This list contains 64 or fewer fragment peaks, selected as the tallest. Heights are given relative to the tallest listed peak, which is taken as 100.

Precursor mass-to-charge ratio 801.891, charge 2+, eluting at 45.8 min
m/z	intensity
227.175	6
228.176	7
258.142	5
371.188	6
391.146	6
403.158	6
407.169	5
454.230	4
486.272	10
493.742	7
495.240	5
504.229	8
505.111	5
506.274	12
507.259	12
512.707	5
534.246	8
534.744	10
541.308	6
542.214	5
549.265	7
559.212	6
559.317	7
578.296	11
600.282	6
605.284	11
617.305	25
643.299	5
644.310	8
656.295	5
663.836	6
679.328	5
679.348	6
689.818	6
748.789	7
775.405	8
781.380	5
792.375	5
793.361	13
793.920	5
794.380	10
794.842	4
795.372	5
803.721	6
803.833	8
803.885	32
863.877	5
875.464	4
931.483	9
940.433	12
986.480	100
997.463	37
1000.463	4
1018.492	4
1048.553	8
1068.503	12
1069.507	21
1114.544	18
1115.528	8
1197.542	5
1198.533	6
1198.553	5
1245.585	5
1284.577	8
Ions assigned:
y5 559.32
y9 986.48
y9++ 493.74
y10 1114.54
y11 1245.59
b2 227.18
b5 617.31
y5-H2O 541.31
y10-NH3++ 549.27
b5-NH3 600.28
b11-NH3 1197.54
internal-MMQ 391.15
internal-LMMQ 504.23
b11-NH3 isotope 1198.55
Peptide call: LLMMQPDNTIGDVR (medium)
Measured neutral mass: 1601.767 Da

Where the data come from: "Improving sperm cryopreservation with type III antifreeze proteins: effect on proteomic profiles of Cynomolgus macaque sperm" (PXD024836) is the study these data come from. Experimental condition: organism: Macaca fascicularis; material: sperm. Proteins were proteolysed with trypsin. For these measurements the instrument was timsTOF Pro.